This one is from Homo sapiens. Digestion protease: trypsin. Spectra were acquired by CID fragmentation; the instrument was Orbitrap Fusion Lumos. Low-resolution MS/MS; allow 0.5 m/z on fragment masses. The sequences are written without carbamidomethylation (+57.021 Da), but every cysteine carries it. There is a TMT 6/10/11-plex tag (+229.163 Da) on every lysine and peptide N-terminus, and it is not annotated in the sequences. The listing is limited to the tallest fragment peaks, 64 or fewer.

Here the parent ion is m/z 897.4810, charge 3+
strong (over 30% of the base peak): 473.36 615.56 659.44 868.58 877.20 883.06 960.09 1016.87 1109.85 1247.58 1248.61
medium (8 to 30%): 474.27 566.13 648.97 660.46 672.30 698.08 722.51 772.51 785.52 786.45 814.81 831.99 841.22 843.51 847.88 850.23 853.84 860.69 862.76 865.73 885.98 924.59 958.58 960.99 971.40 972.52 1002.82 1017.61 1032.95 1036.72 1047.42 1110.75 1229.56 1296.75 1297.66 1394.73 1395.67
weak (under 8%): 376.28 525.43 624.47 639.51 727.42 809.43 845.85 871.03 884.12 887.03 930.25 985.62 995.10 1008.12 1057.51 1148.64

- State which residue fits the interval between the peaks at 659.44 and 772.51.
  The difference is 113.07, which corresponds to leucine or isoleucine (L/I), residue mass 113.08.

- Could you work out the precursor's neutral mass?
  2689.421 Da, the result of (m/z minus 1.00728) times 3.

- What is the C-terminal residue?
  K = lysine.

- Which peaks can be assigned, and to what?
  y1: 376.28
y2: 473.36
y3: 659.44
y4: 772.51
y5: 843.51
y10: 1296.75
y10²⁺: 648.97
y11²⁺: 722.51
b9: 1047.42
b10: 1148.64
b11: 1247.58
b11²⁺: 624.47
b12: 1394.73
b12²⁺: 698.08
b15²⁺: 860.69
b17²⁺: 924.59
b18²⁺: 960.09
b19²⁺: 1016.87
b20²⁺: 1109.85
b11-H2O²⁺: 615.56
y2+i: 474.27
y3+i: 660.46
b11+i: 1248.61
y10+i: 1297.66
b12+i: 1395.67

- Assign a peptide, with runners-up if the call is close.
  * MSDVEAGGATVFPDLGAAIWPK (prob. 0.99)

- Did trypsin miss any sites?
  No missed sites.

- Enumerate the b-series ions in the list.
  b9, b10, b11, b12, b15, b17, b18, b19 and b20.

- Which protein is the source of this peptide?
  Prolyl 4-hydroxylase subunit alpha-2 (P4HA2, O15460), residues 458 to 479.

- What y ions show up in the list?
  y1, y2, y3, y4, y5, y10 and y11.